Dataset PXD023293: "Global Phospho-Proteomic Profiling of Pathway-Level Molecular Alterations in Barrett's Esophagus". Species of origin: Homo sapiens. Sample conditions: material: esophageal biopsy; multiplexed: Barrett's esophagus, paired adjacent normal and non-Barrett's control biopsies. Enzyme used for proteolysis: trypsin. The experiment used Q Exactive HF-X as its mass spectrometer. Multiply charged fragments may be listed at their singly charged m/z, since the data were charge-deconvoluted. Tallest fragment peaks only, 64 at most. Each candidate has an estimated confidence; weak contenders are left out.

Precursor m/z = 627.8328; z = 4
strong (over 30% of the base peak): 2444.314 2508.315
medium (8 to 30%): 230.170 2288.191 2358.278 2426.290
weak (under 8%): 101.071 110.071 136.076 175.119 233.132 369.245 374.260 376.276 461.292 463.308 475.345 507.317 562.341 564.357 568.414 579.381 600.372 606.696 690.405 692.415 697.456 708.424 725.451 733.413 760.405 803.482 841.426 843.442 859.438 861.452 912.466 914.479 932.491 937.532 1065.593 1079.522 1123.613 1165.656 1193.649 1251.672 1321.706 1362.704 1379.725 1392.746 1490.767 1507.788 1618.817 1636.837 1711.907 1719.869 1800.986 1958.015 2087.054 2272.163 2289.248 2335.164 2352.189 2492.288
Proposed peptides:
* (tmt)-RPLEM(ox)EQQQAYRPEMK(tmt) (0.90)
Mods: a TMT 6/10/11-plex tag on the N-terminus, oxidation on M5 and a TMT 6/10/11-plex tag on K16
Mass error: -0.4 ppm
Share of listed intensity explained: 33%
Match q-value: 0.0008
Species: Homo sapiens
Precursor neutral mass: 2507.302 Da
Residues whose order the peaks leave open: R1-E4, A10-R12, P13-E14
Assigned peaks: 101.071: imm. Q, 136.076: imm. Y, 230.170: intact tag, 376.276: y1, 507.317: y2, 568.414: a3, 579.381: b3-NH3, 697.456: a4, 708.424: b4-NH3, 725.451: b4, 733.413: y4, 937.532: b6-CH4SO, 1065.593: b7-CH4SO, 1123.613: y7, 1193.649: b8-CH4SO, 1251.672: y8, 1321.706: b9-CH4SO, 1362.704: y9-NH3, 1379.725: y9, 1392.746: b10-CH4SO, 1490.767: y10-NH3, 1507.788: y10, 1618.817: y11-H2O, 1636.837: y11, 1711.907: b12-CH4SO, 1719.869: y12-CH4SO, 2508.315: p